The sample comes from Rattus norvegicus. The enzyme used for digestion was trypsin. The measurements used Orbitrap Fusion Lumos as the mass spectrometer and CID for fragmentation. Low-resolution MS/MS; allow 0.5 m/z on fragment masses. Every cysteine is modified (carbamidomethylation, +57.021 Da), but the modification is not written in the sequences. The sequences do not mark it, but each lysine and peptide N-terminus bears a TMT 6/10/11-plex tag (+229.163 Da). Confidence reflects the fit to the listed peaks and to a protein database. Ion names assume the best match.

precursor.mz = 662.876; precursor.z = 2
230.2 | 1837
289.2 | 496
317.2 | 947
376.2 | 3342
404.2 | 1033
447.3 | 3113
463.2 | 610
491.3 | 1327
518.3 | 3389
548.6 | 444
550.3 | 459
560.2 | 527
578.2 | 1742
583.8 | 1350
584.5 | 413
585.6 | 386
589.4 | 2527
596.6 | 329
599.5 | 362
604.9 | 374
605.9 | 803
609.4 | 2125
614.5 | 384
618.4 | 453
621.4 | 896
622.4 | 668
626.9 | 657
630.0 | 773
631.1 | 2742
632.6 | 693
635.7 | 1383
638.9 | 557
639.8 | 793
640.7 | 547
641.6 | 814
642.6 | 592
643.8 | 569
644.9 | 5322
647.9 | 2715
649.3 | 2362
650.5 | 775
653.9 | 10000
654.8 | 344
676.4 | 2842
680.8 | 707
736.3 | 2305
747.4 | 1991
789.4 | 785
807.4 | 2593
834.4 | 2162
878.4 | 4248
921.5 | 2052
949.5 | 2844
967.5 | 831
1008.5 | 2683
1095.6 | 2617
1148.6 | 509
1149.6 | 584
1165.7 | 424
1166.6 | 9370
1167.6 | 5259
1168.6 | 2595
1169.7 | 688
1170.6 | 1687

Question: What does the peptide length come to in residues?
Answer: The peptide is 10 residues long.

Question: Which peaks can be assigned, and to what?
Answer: a(1) (289.2), b(1) (317.2), y(1) or a(2) (376.2), b(2) (404.2), y(2) (447.3), a(3) (463.2), b(3) (491.3), y(3) (518.3), a(4) (550.3), b(4)-H2O (560.2), b(4) (578.2), y(4) (589.4), b(5) (649.3), p-H2O^2 (653.9), y(5) (676.4), b(6) (736.3), y(6) (747.4), b(7)-H2O (789.4), b(7) (807.4), y(7) (834.4), b(8) (878.4), y(8) (921.5), b(9) (949.5), y(9) (1008.5)

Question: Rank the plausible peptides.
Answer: SSSSASAAAK
Reliability: very strong, 99%
Competing matches: none in contention

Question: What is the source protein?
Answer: Hydroxyacyl-coenzyme A dehydrogenase, mitochondrial (Hadh, Q9WVK7), residues 14 to 23.

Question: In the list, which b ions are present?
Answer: b1, b2, b3, b4, b5, b6, b7, b8 and b9.

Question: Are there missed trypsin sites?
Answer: None.